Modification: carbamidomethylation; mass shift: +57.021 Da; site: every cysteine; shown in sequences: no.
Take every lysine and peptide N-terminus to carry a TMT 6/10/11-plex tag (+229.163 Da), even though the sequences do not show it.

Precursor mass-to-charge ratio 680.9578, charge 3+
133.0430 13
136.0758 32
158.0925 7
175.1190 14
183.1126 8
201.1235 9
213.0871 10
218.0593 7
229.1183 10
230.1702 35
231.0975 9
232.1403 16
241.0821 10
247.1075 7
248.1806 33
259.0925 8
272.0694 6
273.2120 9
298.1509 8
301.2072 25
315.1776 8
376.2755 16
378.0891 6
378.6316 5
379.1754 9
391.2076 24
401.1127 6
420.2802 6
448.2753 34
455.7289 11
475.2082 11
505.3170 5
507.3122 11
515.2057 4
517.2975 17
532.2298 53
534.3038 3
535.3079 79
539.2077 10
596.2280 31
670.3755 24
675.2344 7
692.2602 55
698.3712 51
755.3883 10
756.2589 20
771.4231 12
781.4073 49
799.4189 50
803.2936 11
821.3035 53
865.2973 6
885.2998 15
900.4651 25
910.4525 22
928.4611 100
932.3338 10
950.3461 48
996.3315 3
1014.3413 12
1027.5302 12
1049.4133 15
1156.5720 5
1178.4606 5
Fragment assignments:
175.12	y1 +R
232.14	y2 +G
379.18	y3 +M(+15.99)
539.21	y4 +C
596.23	y5 +G
756.26	y6 +C
378.63	y6(2+)
885.30	y7 +E
1014.34	y8 +E
301.21	b1 +A
448.28	b2 +F
535.31	b3 +S
698.37	b4 +Y
799.42	b5 +T
928.46	b6 +E
1027.53	b7 +V
1156.57	b8 +E
158.09	y1-NH3
315.18	y3-CH4SO
475.21	y4-CH4SO
532.23	y5-CH4SO
692.26	y6-CH4SO
821.30	y7-CH4SO
950.35	y8-CH4SO
996.33	y8-H2O
1049.41	y9-CH4SO
1178.46	y10-CH4SO
517.30	b3-H2O
781.41	b5-H2O
910.45	b6-H2O
273.21	a1
420.28	a2
507.31	a3
670.38	a4
771.42	a5
900.47	a6
201.12	int. EV-CO
213.09	int. TE-H2O
218.06	int. CG
229.12	int. EV
231.10	int. TE
241.08	int. EE-H2O
259.09	int. EE
378.09	int. CGC
133.04	imm. C(cam)
136.08	imm. Y
230.17	cleaved tag
Candidates:
1) AFSYTEVEECGCM(+15.99)GR - 99%
PTMs: oxidation on M13
Formula: C81[13C]4H130N21[15N]O30S3
Calculated mass: 2039.8590 Da
Precursor error: -3.6 ppm
Share of listed intensity explained: 86%
Bonds covered: 14 of 14
Taxon: Homo sapiens

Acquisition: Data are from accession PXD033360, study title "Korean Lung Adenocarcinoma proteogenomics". The sample was taken from Homo sapiens. The proteins had been digested by trypsin. Measured on Q Exactive (HCD).